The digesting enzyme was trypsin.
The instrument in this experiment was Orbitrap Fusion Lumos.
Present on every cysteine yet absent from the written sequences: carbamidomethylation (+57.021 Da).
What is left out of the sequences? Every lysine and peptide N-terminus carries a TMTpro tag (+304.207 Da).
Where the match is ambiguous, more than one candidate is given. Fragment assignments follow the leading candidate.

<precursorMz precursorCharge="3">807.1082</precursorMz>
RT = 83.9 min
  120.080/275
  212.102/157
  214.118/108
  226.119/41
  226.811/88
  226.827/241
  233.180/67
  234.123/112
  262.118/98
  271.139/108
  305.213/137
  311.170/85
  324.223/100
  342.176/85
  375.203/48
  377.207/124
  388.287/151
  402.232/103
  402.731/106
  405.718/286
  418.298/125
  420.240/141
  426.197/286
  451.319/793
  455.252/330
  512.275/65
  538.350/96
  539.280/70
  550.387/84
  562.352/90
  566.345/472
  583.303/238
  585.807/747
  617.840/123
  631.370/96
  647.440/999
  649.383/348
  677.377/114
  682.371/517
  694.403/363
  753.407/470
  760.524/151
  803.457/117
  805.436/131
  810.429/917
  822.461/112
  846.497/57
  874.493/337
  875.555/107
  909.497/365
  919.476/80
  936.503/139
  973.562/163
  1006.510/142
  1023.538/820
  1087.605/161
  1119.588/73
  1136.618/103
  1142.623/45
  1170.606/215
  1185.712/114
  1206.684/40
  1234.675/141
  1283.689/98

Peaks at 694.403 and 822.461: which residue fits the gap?
A difference of 128.058 is observed; it matches glutamine (Q), residue mass 128.059.

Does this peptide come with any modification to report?
No, there is none to report.

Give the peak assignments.
Imm-F: 120.08
internal-VN: 214.12
internal-NF-CO: 234.12
internal-NF: 262.12
internal-GVN: 271.14
cleaved tag: 305.21
internal-AGVN: 342.18
internal-NFL: 375.20
y(4)-H2O++: 402.73
b(1): 420.24
y(1): 451.32
y(6)++: 512.28
y(2): 566.35
b(2): 583.30
y(3)-NH3: 677.38
b(3): 682.37
y(3): 694.40
b(4): 753.41
y(11)++: 805.44
b(5): 810.43
y(4): 822.46
b(6): 909.50
y(5)-NH3: 919.48
y(5): 936.50
b(7)-NH3: 1006.51
b(7): 1023.54
y(7)-NH3: 1119.59
y(7): 1136.62
b(8): 1170.61
b(9): 1283.69

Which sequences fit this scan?
DYVAGVNFLLSNQQDK [very high, 99%]
Further peaks fit a co-eluting peptide: IGSSPGAVNFPNVDLPVK, 3+, precursor 807.13. Ions: y(2) 550.39, b(3) 562.35, y(3) 647.44, b(4) 649.38, y(4) 760.52, b(6) 803.46, b(7) 874.49, y(5) 875.56, b(8) 973.56, b(9) 1087.61, y(8) 1185.71, b(10) 1234.68